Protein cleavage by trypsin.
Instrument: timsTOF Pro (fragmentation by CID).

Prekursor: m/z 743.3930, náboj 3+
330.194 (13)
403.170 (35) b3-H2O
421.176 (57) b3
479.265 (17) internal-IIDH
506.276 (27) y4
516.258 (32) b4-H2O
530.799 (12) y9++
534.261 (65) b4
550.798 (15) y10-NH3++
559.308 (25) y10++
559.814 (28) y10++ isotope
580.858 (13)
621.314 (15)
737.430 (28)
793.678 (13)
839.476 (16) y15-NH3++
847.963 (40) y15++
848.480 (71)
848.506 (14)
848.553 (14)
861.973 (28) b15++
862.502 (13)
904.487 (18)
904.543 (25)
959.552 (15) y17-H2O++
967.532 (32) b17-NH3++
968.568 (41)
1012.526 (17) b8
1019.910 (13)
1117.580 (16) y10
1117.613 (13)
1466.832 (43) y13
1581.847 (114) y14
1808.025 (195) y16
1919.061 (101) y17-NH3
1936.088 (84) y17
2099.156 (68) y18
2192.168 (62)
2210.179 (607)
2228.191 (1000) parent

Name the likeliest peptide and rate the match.
EYQIIDHLVGPTLKDEVMK
Match confidence: 0.99
Also possible: none